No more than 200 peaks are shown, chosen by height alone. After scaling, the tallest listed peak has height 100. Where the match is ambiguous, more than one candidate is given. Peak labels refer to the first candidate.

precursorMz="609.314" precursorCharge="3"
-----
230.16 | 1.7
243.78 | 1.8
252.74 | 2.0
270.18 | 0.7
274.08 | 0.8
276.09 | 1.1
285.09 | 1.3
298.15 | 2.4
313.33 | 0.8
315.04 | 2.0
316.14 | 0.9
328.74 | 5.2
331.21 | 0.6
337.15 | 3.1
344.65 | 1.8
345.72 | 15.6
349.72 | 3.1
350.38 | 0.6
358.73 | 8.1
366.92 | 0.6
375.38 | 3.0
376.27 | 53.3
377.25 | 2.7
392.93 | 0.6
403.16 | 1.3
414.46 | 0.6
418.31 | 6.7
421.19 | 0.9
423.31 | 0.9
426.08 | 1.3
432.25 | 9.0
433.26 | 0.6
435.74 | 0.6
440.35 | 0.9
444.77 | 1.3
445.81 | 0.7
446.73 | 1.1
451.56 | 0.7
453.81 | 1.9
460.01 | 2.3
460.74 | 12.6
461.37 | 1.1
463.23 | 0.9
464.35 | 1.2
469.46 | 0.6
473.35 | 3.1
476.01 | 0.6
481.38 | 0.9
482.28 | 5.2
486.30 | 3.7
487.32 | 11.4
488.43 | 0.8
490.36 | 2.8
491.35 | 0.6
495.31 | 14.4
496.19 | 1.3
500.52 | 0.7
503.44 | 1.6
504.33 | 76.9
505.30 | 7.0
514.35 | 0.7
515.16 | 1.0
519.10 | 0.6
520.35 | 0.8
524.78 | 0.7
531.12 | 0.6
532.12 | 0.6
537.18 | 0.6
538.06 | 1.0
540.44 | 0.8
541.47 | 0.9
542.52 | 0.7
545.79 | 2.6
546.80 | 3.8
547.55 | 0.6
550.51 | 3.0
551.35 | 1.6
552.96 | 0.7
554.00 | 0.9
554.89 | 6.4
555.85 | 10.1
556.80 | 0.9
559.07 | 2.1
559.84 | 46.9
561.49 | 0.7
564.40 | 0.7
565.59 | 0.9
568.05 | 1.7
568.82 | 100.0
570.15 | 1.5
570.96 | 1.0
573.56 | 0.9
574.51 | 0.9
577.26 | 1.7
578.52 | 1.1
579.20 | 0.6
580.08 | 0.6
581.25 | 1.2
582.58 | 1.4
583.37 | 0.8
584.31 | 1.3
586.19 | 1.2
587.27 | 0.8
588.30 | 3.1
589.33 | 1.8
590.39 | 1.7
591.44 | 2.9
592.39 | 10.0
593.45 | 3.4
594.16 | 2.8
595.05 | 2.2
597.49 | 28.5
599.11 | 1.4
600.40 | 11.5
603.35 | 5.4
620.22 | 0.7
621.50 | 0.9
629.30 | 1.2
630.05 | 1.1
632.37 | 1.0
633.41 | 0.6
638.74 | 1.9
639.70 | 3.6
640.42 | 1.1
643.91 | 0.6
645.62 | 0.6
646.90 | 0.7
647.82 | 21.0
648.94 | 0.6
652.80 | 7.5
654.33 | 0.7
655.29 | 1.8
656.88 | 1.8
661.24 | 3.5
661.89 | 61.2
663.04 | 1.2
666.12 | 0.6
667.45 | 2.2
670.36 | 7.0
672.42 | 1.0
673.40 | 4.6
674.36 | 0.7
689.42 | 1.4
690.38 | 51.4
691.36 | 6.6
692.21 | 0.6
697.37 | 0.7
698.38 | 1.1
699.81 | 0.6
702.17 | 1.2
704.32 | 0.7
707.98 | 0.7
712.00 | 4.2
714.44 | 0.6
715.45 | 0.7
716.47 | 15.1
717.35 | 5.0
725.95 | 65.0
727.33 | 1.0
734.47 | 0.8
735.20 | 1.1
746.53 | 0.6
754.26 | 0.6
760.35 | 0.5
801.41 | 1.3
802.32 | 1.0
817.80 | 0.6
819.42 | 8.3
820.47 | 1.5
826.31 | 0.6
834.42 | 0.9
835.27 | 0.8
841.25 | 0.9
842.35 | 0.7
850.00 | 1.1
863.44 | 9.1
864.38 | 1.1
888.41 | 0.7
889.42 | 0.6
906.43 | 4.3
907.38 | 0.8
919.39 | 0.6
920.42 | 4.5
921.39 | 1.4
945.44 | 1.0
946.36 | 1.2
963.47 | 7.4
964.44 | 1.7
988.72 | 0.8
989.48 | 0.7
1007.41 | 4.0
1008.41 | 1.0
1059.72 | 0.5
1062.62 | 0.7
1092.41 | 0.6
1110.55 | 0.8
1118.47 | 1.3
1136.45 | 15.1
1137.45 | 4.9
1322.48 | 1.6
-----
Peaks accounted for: 376.27 -> y1, 504.33 -> y2, 690.38 -> y3, 345.72 -> y3++, 819.42 -> y4, 906.43 -> y5, 963.47 -> y6, 555.85 -> y7++, 716.47 -> b4, 358.73 -> b4++, 863.44 -> b5, 432.25 -> b5++, 920.42 -> b6, 460.74 -> b6++, 1007.41 -> b7, 1136.45 -> b8, 568.82 -> b8++, 661.89 -> b9++, 725.95 -> b10++, 486.30 -> y2-H2O, 487.32 -> y2-NH3, 473.35 -> y6-H2O++, 546.80 -> y7-H2O++, 495.31 -> b7-H2O++, 559.84 -> b8-H2O++, 652.80 -> b9-H2O++, 377.25 -> y1 13C, 488.43 -> y2-NH3 13C, 505.30 -> y2 13C, 691.36 -> y3 13C, 717.35 -> b4 13C, 820.47 -> y4 13C, 864.38 -> b5 13C, 907.38 -> y5 13C, 921.39 -> b6 13C, 964.44 -> y6 13C, 1008.41 -> b7 13C, 1137.45 -> b8 13C
Best match: (tmt)-DHSFFGSEWQK(tmt) [almost certain, 99%]
Mods: a TMT 6/10/11-plex tag on the N-terminus and a TMT 6/10/11-plex tag on K11; Molecular formula: C79[13C]8H122N18[15N]2O23; Matched intensity: 69%; Protein's organism: Homo sapiens; Measured neutral mass: 1824.920 Da

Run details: The sample is from Homo sapiens. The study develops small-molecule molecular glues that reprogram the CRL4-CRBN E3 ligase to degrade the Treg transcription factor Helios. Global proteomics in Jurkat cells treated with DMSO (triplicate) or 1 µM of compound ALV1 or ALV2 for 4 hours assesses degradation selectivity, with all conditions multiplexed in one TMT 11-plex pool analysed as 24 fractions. Sample details: run type: fraction series; strain: Jurkat; material: cells; health: T-cell acute lymphoblastic leukemia cell line; time: 4 hours; tmt channels: vehicle (DMSO) x3, ALV1 1 µM, ALV2 1 µM; fraction: 1. The sample was digested using trypsin. Fragmentation by CID; spectra measured on Orbitrap Fusion Lumos. Fragments were measured at unit resolution, so match them within 0.5 m/z.